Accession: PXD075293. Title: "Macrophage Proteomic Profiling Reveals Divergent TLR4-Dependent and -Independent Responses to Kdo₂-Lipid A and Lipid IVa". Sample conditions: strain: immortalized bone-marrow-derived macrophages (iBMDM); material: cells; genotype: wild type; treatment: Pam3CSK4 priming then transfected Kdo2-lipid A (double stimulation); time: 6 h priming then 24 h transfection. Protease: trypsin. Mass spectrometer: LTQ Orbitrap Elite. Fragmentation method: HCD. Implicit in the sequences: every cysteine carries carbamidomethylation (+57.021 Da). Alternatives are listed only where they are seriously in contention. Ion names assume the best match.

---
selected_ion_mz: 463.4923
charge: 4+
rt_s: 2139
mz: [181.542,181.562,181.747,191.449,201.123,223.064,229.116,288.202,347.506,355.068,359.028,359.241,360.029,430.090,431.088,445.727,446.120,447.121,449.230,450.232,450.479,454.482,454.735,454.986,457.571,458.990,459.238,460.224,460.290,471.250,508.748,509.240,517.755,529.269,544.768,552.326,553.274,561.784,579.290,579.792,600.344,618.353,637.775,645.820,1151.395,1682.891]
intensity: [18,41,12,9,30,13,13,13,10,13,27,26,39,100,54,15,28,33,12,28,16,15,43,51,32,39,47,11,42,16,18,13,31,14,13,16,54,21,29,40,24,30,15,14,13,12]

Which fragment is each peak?
288.202 y2 +LR, 359.241 y3 +A, 460.290 y4 +T, 618.353 y6 +GT, 552.326 b5, 517.755 b9²⁺, 553.274 b10²⁺ +A, 645.820 b12²⁺ +QG, 600.344 y6-H2O, 508.748 b9-H2O²⁺, 509.240 b9-NH3²⁺, 458.990 parent-H2O⁴⁺, 459.238 parent-NH3⁴⁺

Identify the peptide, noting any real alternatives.
QRPVAHTEDAQGTTALR, secure